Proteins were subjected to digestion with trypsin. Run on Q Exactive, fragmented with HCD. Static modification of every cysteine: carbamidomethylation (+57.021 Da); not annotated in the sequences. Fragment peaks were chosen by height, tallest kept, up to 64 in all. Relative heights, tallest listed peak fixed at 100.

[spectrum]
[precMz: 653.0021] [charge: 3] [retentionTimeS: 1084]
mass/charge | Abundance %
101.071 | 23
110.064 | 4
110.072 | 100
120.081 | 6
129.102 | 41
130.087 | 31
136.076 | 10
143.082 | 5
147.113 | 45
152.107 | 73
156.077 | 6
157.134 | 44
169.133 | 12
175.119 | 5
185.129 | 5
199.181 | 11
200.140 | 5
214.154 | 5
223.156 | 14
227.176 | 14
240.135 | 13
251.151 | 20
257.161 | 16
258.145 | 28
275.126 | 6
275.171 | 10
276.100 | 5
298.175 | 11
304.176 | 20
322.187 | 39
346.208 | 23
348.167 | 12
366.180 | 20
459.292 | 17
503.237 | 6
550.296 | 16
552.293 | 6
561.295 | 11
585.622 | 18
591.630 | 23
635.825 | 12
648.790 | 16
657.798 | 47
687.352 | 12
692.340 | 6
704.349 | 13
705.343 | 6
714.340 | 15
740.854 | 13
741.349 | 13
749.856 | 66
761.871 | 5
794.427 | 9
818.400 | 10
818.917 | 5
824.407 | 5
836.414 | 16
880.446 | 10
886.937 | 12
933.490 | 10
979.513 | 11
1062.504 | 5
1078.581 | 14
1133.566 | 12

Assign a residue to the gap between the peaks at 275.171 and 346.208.
The separation is 71.037, consistent with alanine (A) at residue mass 71.037.

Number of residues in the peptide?
It contains 16 residues.

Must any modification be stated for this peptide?
Yes. Present: crotonylation on K9.

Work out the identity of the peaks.
y1 +K = 147.11 | y2 +Q = 275.17 | y3 +A = 346.21 | y4 +I = 459.29 | y7 +FDD = 836.41 | y10++ +HTK[Crotonyl] = 635.83 | y11++ +H = 704.35 | y12++ +D = 761.87 | y13++ +L = 818.40 | y14++ +H = 886.94 | y14+++ = 591.63 | b2 +AI = 185.13 | b3 +H = 322.19 | b5 +LD = 550.30 | b6 +H = 687.35 | b7 +H = 824.41 | b9++ +TK[Crotonyl] = 561.30 | b11++ +FD = 692.34 | b12++ +D = 749.86 | y1-H2O = 129.10 | y1-NH3 = 130.09 | y2-H2O = 257.16 | y2-NH3 = 258.15 | b3-H2O = 304.18 | b9-H2O++ = 552.29 | b12-H2O++ = 740.85 | b12-NH3++ = 741.35 | a2 = 157.13 | int IH-CO = 223.16 | int IH = 251.15 | int HH = 275.13 | int TK[Crotonyl] = 298.18 | int HLD = 366.18 | int HLDH = 503.24 | imm Q = 101.07 | imm H = 110.07 | imm F = 120.08

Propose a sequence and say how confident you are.
AIHLDHHTK[Crotonyl]FDDIAQK
Probability correct: 90%